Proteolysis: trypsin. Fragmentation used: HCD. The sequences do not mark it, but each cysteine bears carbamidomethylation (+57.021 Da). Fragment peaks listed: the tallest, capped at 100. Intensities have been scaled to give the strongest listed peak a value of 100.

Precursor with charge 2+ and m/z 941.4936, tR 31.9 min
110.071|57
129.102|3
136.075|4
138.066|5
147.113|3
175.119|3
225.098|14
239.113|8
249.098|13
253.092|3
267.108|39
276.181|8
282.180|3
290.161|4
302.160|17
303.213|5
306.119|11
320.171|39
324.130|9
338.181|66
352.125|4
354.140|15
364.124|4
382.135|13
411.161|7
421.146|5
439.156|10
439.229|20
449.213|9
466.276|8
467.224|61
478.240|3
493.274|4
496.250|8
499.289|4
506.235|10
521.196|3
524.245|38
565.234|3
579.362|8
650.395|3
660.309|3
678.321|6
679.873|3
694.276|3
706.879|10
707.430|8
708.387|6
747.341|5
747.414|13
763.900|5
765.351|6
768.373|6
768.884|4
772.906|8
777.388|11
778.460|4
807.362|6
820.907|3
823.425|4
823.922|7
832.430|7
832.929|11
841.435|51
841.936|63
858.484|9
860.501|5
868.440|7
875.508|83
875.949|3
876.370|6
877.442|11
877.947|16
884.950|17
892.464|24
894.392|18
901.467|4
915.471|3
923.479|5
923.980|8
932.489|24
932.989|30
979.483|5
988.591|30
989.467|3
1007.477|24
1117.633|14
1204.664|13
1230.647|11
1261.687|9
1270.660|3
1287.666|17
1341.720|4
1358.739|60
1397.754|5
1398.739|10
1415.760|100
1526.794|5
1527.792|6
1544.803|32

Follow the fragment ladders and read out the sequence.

A precursor at m/z 941.4936 with charge 2+ means a neutral mass of 1880.973 Da.

y series | from C-terminus | start H2O + H+ (19.018):
y1 147.113: +128.095 = K
y2 303.213: +156.100 = R
y3 466.276: +163.063 = Y
y4 579.362: +113.086 = L/I
y5 650.395: +71.033 = A
y 778.460: +128.065 = a gap, perhaps Q, or A + G
y 875.508: +97.048 = P
y 988.591: +113.083 = L/I
y 1117.633: +129.042 = E
y 1204.664: +87.031 = S
y 1261.687: +57.023 = G
y 1358.739: +97.052 = P
y 1415.760: +57.021 = G
y 1544.803: +129.043 = E
Delta mass, final y ion to intact peptide (MH+): 337.18 = residues left unassigned

b-ion series, N-terminus onward, starting at 1.007 (a proton):
b 338.181: +337.174 = residues left unassigned
b 467.224: +129.043 = E
b 524.245: +57.021 = G
b 678.321: +154.076 = a gap, perhaps G + P
b 765.351: +87.030 = S
b 894.392: +129.041 = E
b 1007.477: +113.085 = L/I

Together the steps give <337.174>EGPGSELP<128.065>ALYRK, with each open stretch written as its mass. Leu and Ile weigh the same, so both are written L.

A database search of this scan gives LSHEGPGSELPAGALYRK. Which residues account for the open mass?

LSH accounts for the 337.174 gap (calc. 337.175).
AG accounts for the 128.065 gap (calc. 128.059).
Total: 1880.974 Da calculated, 1880.973 Da from the precursor.

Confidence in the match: 99%
Assignments: {"immonium H": 110.071, "y1-H2O": 129.102, "immonium Y": 136.075, "y1": 147.113, "int. SH": 225.098, "int. HE-CO": 239.113, "int. HE-H2O": 249.098, "int. HE": 267.108, "int. LPA": 282.180, "y2": 303.213, "int. HEG-H2O": 306.119, "b3-H2O": 320.171, "int. HEG": 324.130, "b3": 338.181, "int. SHE": 354.140, "int. SHEG": 411.161, "a4": 439.229, "b4-H2O": 449.213, "y3": 466.276, "b4": 467.224, "a5": 496.250, "b5-H2O": 506.235, "b5": 524.245, "y4": 579.362, "y5": 650.395, "b7-H2O": 660.309, "b7": 678.321, "y13^2": 679.873, "y14^2": 708.387, "b8-H2O": 747.341, "y15-H2O^2": 763.900, "b8": 765.351, "y15^2": 772.906, "y7": 778.460, "y16-H2O^2": 832.430, "y16-NH3^2": 832.929, "y16^2": 841.435, "y16^2 iso1": 841.936, "y8-NH3": 858.484, "b17^2": 868.440, "y8": 875.508, "y17-H2O^2": 875.949, "y17^2": 884.950, "b9": 894.392, "precursor-H2O^2": 932.489, "precursor-H2O^2 iso1": 932.989, "a10": 979.483, "y9": 988.591, "b10-H2O": 989.467, "b10": 1007.477, "y10": 1117.633, "y11": 1204.664, "y12": 1261.687, "y13-NH3": 1341.720, "y13": 1358.739, "y14-H2O": 1397.754, "y14-NH3": 1398.739, "y14": 1415.760, "y15-H2O": 1526.794, "y15-H2O iso1": 1527.792, "y15": 1544.803}